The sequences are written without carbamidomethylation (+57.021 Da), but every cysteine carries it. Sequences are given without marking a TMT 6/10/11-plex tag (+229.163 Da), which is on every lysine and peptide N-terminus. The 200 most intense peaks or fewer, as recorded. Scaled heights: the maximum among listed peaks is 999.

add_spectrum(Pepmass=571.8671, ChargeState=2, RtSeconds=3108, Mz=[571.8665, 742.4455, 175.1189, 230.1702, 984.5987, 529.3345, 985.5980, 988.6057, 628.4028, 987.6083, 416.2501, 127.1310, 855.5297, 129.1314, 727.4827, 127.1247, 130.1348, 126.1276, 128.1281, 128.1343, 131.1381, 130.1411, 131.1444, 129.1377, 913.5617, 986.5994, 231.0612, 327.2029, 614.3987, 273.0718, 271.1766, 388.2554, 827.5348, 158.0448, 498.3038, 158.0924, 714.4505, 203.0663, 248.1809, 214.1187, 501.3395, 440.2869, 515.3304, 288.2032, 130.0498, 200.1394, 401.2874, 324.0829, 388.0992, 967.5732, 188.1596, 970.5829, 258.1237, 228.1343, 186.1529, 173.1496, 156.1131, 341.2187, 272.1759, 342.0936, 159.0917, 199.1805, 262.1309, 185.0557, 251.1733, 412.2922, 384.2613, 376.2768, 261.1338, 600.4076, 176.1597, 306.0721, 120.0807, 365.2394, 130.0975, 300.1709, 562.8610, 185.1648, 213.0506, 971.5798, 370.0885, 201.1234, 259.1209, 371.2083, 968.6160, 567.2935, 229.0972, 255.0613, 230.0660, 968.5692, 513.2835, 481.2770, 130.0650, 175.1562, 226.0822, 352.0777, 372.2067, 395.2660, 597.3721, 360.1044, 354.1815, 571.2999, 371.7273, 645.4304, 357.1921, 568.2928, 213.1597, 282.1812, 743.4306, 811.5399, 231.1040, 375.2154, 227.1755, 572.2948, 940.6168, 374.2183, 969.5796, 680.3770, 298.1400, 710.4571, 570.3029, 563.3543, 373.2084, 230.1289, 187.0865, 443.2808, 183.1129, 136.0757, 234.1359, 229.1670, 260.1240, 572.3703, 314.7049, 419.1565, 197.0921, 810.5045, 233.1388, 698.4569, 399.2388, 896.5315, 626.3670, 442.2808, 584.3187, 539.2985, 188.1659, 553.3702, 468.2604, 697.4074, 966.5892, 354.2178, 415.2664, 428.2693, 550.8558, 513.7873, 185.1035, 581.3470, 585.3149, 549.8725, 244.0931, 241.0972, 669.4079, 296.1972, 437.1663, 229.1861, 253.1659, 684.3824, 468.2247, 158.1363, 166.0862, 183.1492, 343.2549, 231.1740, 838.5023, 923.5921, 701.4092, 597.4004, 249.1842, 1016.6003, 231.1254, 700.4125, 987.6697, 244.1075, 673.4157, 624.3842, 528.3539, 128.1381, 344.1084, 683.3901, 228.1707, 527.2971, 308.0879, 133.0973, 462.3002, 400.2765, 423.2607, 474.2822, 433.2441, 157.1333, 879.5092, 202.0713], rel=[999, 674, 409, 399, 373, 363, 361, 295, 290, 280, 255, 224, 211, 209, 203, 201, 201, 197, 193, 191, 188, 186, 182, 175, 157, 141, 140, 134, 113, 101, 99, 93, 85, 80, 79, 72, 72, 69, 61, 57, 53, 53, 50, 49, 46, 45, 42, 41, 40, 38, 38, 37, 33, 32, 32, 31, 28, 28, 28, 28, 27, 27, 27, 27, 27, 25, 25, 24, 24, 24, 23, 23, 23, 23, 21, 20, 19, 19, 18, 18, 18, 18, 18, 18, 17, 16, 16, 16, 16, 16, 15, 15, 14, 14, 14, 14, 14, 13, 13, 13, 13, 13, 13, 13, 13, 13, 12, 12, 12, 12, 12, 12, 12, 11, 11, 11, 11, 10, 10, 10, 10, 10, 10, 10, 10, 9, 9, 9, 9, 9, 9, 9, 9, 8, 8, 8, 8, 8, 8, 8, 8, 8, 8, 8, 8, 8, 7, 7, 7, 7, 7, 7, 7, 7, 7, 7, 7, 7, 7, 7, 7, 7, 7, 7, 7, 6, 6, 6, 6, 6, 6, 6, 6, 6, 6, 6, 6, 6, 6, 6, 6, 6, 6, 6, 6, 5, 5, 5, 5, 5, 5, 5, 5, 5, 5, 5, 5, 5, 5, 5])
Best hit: WIVNLIR (99%)
PTMs: only the fixed ones
Molecular formula: C52[13C]4H92N13[15N]O11
Calculated mass: 1141.7175 Da
Mass error: +1.9 ppm
Cleavages seen: 6 of 6
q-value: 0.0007
Neutral mass: 1141.720 Da
Identified fragments:
  126.1276 reporter
  127.1247 reporter
  127.1310 reporter
  128.1281 reporter
  128.1343 reporter
  128.1381 reporter
  129.1314 reporter
  129.1377 reporter
  130.1348 reporter
  130.1411 reporter
  131.1381 reporter
  131.1444 reporter
  158.0924 y1-NH3
  159.0917 imm. W
  175.1189 y1
  185.1648 internal IV-CO
  199.1805 internal LI-CO
  200.1394 internal NL-CO
  213.1597 internal IV
  214.1187 internal VN
  227.1755 internal LI
  228.1343 internal NL
  230.1702 tag ion
  271.1766 y2-NH3
  288.2032 y2
  327.2029 internal IVN
  341.2187 internal NLI
  384.2613 y3-NH3
  388.2554 a1
  401.2874 y3
  416.2501 b1
  440.2869 internal IVNL
  498.3038 y4-NH3
  501.3395 a2
  515.3304 y4
  529.3345 b2
  562.8610 precursor-H2O^2
  563.3543 precursor-NH3^2
  571.8665 precursor^2
  572.3703 precursor^2 isotope
  597.3721 y5-NH3
  600.4076 a3
  614.3987 y5
  628.4028 b3
  710.4571 y6-NH3
  714.4505 a4
  727.4827 y6
  742.4455 b4
  827.5348 a5
  838.5023 b5-NH3
  855.5297 b5
  940.6168 a6
  968.6160 b6

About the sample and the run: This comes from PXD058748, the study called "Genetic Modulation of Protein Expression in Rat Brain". The sample derives from Rattus norvegicus. Sample details: material: whole brain. Protease used: trypsin. Instrument: Orbitrap Fusion (fragmentation by HCD).